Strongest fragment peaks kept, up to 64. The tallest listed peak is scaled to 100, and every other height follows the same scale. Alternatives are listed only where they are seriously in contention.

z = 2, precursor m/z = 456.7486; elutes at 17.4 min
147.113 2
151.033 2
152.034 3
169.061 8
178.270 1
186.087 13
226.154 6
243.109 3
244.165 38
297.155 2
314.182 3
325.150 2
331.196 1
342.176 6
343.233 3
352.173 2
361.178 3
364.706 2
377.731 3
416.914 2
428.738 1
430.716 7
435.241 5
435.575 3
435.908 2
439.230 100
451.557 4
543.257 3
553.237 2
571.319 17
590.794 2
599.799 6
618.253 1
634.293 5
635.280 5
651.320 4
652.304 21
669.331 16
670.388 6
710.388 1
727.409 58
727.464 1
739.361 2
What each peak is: 147.113 y1+ +K | 244.165 y2+ +P | 343.233 y3+ +V | 571.319 y5+ +NN | 670.388 y6+ +V | 727.409 y7+ +G | 186.087 b2+ +GQ | 243.109 b3+ +G | 342.176 b4+ +V | 669.331 b7+ +NNV | 226.154 y2-H2O+ | 710.388 y7-NH3+ | 169.061 b2-NH3+ | 325.150 b4-NH3+ | 553.237 b6-NH3+ | 651.320 b7-H2O+ | 652.304 b7-NH3+ | 314.182 a4+
Rank 1: GQGVNNVPK
Confidence in the match: almost certain, 99%
PTMs: none
Intensity explained: 55%
Cleavages seen: 6 of 8

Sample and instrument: Species of origin: Homo sapiens. Conditions of this sample: extract: HLA ligand immunoaffinity purification; method: Orbitrap Fusion Lumos DDA. The analysis was done without digesting the sample with a protease. Fragmentation = CID.